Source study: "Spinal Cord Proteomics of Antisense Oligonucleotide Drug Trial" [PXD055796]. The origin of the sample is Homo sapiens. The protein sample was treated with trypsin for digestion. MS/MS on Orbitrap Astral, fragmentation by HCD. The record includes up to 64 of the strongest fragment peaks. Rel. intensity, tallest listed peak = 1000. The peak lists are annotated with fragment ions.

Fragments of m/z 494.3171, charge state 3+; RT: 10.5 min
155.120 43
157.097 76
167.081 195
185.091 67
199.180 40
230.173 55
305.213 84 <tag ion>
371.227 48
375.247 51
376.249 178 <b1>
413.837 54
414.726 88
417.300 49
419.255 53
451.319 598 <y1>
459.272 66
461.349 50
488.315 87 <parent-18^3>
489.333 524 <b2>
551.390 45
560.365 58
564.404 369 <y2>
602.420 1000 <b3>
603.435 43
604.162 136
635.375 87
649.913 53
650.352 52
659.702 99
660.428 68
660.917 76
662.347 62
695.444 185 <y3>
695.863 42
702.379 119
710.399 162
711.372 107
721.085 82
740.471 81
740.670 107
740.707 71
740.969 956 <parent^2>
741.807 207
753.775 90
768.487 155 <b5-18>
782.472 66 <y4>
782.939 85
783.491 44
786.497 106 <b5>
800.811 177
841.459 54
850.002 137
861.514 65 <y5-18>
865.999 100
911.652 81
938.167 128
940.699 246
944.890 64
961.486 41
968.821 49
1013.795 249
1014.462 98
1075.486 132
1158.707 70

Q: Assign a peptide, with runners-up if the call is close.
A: [TMTpro]-ALLPSMIK[TMTpro]
Probability correct: 99%

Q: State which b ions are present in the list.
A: b1, b2, b3 and b5.

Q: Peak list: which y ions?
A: y1, y2, y3 and y4.

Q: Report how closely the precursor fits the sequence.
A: The calculated m/z is 494.3187, so the error is -3.3 ppm.

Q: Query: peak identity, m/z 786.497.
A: The signal at m/z 786.497 is annotated b5: the first 5 residues (ALLPS), charge 1+.